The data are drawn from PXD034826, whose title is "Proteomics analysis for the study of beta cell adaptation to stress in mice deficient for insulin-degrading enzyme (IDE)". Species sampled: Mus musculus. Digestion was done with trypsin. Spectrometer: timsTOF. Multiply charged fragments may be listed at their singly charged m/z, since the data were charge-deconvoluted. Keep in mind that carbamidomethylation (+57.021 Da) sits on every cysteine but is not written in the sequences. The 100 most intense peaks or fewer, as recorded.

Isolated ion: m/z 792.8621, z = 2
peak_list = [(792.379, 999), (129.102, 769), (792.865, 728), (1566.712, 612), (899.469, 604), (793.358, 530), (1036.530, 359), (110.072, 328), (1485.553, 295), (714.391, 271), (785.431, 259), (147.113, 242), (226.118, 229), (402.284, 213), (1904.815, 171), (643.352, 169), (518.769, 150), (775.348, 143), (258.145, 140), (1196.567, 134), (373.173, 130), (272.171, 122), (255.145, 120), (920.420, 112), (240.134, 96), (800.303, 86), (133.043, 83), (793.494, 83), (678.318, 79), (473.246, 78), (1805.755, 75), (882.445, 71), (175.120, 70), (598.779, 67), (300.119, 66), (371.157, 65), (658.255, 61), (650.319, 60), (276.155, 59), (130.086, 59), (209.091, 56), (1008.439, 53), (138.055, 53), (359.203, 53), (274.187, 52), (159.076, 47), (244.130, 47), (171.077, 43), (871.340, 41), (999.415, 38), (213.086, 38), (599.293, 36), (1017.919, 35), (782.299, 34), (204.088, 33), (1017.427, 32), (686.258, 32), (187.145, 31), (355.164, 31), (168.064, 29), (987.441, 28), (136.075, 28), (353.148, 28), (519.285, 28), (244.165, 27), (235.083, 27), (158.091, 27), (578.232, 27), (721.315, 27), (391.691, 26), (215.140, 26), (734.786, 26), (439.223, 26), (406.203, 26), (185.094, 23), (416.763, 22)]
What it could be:
1) ETSACHNAAGLNSPR: confident
Modifications: only the fixed ones; Molecular formula: C62H101N23O24S; Theoretical neutral mass: 1583.7111 Da; Error: -0.9 ppm; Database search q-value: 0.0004; Measured neutral mass: 1583.710 Da; Stretches of unproven order: E1-A4
Peak identities:
175.120 → y1+
272.171 → y2+
359.203 → y3+
473.246 → y4+
643.352 → y6+
714.391 → y7+
785.431 → y8+
899.469 → y9+
1036.530 → y10+
518.769 → y10++
1196.567 → y11+
598.779 → y11++
686.258 → b6+
800.303 → b7+
871.340 → b8+
999.415 → b10+
158.091 → y1-NH3+
255.145 → y2-NH3+
882.445 → y9-NH3+
213.086 → b2-H2O+
300.119 → b3-H2O+
371.157 → b4-H2O+
782.299 → b7-H2O+
792.865 → prec++
159.076 → SA internal
185.094 → SP internal
110.072 → imm H
133.043 → imm C(cam)